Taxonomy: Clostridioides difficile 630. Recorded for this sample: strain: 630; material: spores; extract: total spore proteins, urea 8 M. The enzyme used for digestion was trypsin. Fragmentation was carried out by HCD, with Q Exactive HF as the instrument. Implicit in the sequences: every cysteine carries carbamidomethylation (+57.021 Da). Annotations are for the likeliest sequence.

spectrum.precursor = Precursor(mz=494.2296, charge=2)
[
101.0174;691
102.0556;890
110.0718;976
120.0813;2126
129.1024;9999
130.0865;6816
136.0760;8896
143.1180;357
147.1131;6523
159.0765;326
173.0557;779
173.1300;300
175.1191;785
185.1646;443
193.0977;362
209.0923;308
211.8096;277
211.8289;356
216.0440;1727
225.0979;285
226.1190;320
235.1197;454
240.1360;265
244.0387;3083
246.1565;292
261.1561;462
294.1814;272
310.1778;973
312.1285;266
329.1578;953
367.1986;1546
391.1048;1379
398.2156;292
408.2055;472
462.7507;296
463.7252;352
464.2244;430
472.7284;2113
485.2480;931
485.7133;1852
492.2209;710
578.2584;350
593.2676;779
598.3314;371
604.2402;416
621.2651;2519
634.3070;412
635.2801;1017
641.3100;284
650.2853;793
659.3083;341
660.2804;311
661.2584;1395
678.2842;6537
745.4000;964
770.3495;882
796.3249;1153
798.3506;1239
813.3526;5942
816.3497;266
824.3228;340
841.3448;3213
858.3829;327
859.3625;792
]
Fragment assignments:
* 102.06 = imm E
* 129.10 = y1-H2O
* 130.09 = y1-NH3
* 136.08 = imm Y
* 147.11 = y1
* 173.06 = b1
* 310.18 = y2
* 312.13 = b2-NH3
* 329.16 = b2
* 367.20 = y3
* 408.21 = y6^2+
* 464.22 = a3
* 485.71 = parent-NH3^2+
* 492.22 = b3
* 593.27 = a4
* 604.24 = b4-NH3
* 621.27 = b4
* 659.31 = y5
* 660.28 = b5-H2O
* 661.26 = b5-NH3
* 678.28 = b5
* 813.35 = a6
* 824.32 = b6-NH3
* 841.34 = b6
Likeliest peptide: (carb)-ERYEGYK [favoured]
Measured neutral mass: 986.445 Da